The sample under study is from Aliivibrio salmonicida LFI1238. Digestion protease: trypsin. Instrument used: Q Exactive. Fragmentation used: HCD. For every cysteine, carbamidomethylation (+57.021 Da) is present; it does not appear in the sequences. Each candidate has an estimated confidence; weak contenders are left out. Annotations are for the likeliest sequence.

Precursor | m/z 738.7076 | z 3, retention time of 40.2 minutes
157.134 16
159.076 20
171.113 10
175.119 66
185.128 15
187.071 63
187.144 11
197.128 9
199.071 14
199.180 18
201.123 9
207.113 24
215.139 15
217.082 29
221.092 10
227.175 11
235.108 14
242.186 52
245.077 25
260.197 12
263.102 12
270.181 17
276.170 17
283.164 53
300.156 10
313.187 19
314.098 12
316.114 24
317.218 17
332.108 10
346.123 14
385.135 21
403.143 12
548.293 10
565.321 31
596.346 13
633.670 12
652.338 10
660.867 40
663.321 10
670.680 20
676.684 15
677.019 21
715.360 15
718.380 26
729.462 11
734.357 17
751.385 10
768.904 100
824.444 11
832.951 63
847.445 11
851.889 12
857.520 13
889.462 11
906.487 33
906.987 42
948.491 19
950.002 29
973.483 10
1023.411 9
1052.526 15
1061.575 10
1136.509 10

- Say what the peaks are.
  y13^2+ = 768.904, y1 = 175.119, b2 = 187.071, y14^2+ = 832.951, y4^2+ = 283.164, y15^2+ 13C = 906.987, y11^2+ = 660.867, y15^2+ = 906.487, y4 = 565.321, int(ES) = 217.082, y16^2+ = 950.002, y12^2+ = 718.380, int(DE) = 245.077, int(SF-CO) = 207.113, b3 = 316.114, b4-H2O = 385.135, y17^3+ 13C = 677.019, a2 = 159.076, y8-NH3 = 948.491, int(II-CO) = 199.180, int(FK) = 276.170, y6-NH3 = 734.357, int(LA-CO) = 157.134, int(LA) = 185.128, y17^3+ = 676.684, int(IT) = 215.139, int(ES-H2O) = 199.071, int(TDE) = 346.123, int(SF) = 235.108, y10^2+ = 596.346, int(DES-H2O) = 314.098, int(DF) = 263.102, y16^3+ = 633.670, b4 = 403.143, int(II) = 227.175, y7-NH3 = 847.445, y14-NH3^2+ = 824.444, int(IT-CO) = 187.144, y4-NH3 = 548.293, y6 = 751.385, int(DES) = 332.108, y5-NH3 = 663.321, int(LAD) = 300.156, y9-NH3 = 1061.575, b10 = 1136.509, int(IT-H2O) = 197.128

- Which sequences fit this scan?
  ADESFKTDEIITLADFSRR
Estimated probability: 0.99
Other contenders: none